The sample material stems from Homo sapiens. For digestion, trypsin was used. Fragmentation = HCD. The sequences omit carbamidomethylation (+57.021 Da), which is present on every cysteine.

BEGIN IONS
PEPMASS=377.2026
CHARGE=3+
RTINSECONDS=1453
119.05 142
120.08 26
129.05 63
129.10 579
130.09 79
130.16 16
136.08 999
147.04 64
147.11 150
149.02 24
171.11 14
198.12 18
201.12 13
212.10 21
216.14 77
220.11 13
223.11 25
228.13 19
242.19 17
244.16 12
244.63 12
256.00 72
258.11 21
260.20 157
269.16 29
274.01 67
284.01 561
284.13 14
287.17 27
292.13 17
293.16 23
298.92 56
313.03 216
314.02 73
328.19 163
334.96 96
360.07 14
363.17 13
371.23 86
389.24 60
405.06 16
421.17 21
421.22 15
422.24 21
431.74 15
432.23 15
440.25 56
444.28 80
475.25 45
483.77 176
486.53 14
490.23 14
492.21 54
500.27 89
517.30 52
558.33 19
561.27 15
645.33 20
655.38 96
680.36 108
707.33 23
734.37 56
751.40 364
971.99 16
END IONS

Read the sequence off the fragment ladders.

The precursor sits at m/z 377.2026 with charge 3+, so the neutral mass is 1128.586 Da.

Reading the y ions from the C-terminus, with water plus a proton (19.018) as the start:
y1 147.11: +128.09 = K
y2 260.20: +113.09 = L/I
y3 389.24: +129.04 = E
y4 517.30: +128.06 = Q
y5 680.36: +163.06 = Y
y6 751.40: +71.04 = A
From the last y ion to the intact peptide (MH+): 378.19 = an open gap

Together the steps give <gap 378.19>AYQELK, with each open stretch written as its mass. L stands for leucine or isoleucine, which have the same mass.

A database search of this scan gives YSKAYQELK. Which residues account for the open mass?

YSK accounts for the 378.19 gap (calc. 378.190).
Calculated mass 1128.582 Da; observed 1128.586 Da.

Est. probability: 0.99
Matched peaks:
ion	m/z
y1-18	129.10
y1-17	130.09
immonium Y	136.08
y1	147.11
SK-18 internal	198.12
SK internal	216.14
a2	223.11
y2-18	242.19
QE internal	258.11
y2	260.20
SKA-18 internal	269.16
SKA internal	287.17
YQ internal	292.13
AYQ internal	363.17
y3-18	371.23
y3	389.24
YQE internal	421.17
y7-17(2+)	431.74
b4-18	432.23
y7(2+)	440.25
y8-17(2+)	475.25
y8(2+)	483.77
AYQE internal	492.21
y4-17	500.27
y4	517.30
y5	680.36
y6-17	734.37
y6	751.40